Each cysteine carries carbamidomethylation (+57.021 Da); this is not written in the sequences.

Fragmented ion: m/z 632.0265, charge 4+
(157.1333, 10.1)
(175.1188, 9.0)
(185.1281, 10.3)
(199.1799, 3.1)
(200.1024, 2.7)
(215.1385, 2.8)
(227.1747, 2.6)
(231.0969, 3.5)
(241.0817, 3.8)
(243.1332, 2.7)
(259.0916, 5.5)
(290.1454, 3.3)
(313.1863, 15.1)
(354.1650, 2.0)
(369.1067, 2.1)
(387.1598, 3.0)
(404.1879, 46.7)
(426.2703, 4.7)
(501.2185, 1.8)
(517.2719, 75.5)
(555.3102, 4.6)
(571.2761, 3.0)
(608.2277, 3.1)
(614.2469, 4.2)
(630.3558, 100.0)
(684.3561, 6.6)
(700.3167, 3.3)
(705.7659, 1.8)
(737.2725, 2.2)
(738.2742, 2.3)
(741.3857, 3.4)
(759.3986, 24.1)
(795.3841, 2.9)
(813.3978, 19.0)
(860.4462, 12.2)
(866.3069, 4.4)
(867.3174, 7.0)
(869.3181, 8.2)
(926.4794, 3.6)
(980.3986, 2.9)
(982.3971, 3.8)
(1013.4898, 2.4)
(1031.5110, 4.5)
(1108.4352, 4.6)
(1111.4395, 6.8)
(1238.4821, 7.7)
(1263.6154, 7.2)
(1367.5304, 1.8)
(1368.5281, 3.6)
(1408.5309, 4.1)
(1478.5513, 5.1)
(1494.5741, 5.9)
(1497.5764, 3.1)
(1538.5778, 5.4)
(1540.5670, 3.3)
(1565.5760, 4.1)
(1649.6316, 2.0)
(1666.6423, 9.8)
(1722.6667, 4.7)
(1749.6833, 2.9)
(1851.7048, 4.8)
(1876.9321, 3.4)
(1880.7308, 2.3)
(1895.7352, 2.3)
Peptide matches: {"IAQLEEELEEEQGNTELINDR + an iron(III) ion in place of three protons (+52.911 Da) (site open)": "90%"}
Protein: Myosin-9 (Myh9, Q8VDD5)
Position in protein: 1731-1751
Precursor neutral mass: 2524.077 Da
Peak labels:
(157.1333, 10.1) (a2)
(175.1188, 9.0) (y1)
(185.1281, 10.3) (b2)
(199.1799, 3.1) (internal LI-CO)
(200.1024, 2.7) (internal AQ)
(215.1385, 2.8) (internal LE-CO)
(227.1747, 2.6) (internal LI)
(231.0969, 3.5) (internal TE)
(241.0817, 3.8) (internal EE-H2O)
(243.1332, 2.7) (internal LE)
(259.0916, 5.5) (internal EE)
(290.1454, 3.3) (y2)
(313.1863, 15.1) (b3)
(354.1650, 2.0) (n/a)
(369.1067, 2.1) (n/a)
(387.1598, 3.0) (y3-NH3)
(404.1879, 46.7) (y3)
(426.2703, 4.7) (b4)
(501.2185, 1.8) (internal LEEE)
(517.2719, 75.5) (y4)
(555.3102, 4.6) (b5)
(571.2761, 3.0) (n/a)
(608.2277, 3.1) (n/a)
(614.2469, 4.2) (n/a)
(630.3558, 100.0) (y5)
(684.3561, 6.6) (b6)
(700.3167, 3.3) (n/a)
(705.7659, 1.8) (n/a)
(737.2725, 2.2) (n/a)
(738.2742, 2.3) (n/a)
(741.3857, 3.4) (y6-H2O)
(759.3986, 24.1) (y6)
(795.3841, 2.9) (b7-H2O)
(813.3978, 19.0) (b7)
(860.4462, 12.2) (y7)
(866.3069, 4.4) (n/a)
(867.3174, 7.0) (n/a)
(869.3181, 8.2) (n/a)
(926.4794, 3.6) (b8)
(980.3986, 2.9) (n/a)
(982.3971, 3.8) (n/a)
(1013.4898, 2.4) (y9-H2O)
(1031.5110, 4.5) (y9)
(1108.4352, 4.6) (b9)
(1111.4395, 6.8) (n/a)
(1238.4821, 7.7) (n/a)
(1263.6154, 7.2) (n/a)
(1367.5304, 1.8) (n/a)
(1368.5281, 3.6) (n/a)
(1408.5309, 4.1) (n/a)
(1478.5513, 5.1) (n/a)
(1494.5741, 5.9) (b12)
(1497.5764, 3.1) (n/a)
(1538.5778, 5.4) (n/a)
(1540.5670, 3.3) (n/a)
(1565.5760, 4.1) (n/a)
(1649.6316, 2.0) (n/a)
(1666.6423, 9.8) (n/a)
(1722.6667, 4.7) (n/a)
(1749.6833, 2.9) (n/a)
(1851.7048, 4.8) (n/a)
(1876.9321, 3.4) (n/a)
(1880.7308, 2.3) (n/a)
(1895.7352, 2.3) (b16)

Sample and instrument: The specimen is from Mus musculus. Sample details: material: CD4+ effector T cells; extract: Strep-Tactin affinity purification of PD-1 complexes. Proteins were subjected to digestion with trypsin. Instrument of acquisition: Orbitrap Fusion Lumos. Where isotope peaks gave a fragment's charge, it was converted to its singly charged m/z.